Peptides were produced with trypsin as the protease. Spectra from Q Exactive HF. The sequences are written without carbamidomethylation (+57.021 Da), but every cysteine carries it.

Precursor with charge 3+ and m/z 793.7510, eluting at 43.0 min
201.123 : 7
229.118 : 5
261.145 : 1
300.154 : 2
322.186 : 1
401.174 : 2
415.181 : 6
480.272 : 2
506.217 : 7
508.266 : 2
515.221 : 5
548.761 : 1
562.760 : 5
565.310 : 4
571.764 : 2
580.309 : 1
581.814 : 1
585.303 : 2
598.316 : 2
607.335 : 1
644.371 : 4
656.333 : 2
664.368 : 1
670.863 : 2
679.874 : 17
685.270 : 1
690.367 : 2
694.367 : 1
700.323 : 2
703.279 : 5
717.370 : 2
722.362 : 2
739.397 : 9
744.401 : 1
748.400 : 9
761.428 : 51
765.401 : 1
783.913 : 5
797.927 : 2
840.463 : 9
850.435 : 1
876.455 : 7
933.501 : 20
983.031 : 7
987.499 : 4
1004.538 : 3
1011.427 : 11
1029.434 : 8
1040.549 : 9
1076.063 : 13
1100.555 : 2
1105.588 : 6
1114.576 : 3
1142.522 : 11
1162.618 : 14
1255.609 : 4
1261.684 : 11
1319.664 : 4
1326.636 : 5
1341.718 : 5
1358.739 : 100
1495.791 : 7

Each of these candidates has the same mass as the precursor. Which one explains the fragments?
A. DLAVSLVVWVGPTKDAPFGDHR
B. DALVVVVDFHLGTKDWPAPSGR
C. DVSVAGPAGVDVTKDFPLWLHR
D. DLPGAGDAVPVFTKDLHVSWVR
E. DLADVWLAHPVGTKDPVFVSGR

DLADVWLAHPVGTKDPVFVSGR, candidate E.

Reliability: secure
Ion assignments: 565.31 (y5), 664.37 (y6), 761.43 (y7), 876.46 (y8), 1004.54 (y9), 1105.59 (y10), 1162.62 (y11), 581.81 (y11(2+)), 1261.68 (y12), 1358.74 (y13), 679.87 (y13(2+)), 1495.79 (y14), 748.40 (y14(2+)), 783.91 (y15(2+)), 840.46 (y16(2+)), 933.50 (y17(2+)), 983.03 (y18(2+)), 1040.55 (y19(2+)), 1076.06 (y20(2+)), 229.12 (b2), 300.15 (b3), 415.18 (b4), 700.32 (b6), 744.40 (y7-NH3), 1341.72 (y13-NH3), 670.86 (y13-H2O(2+)), 739.40 (y14-H2O(2+)), 1100.56 (b10-H2O), 201.12 (a2), 322.19 (internal LAH), 508.27 (internal WLAH), 598.32 (internal PVGTKD)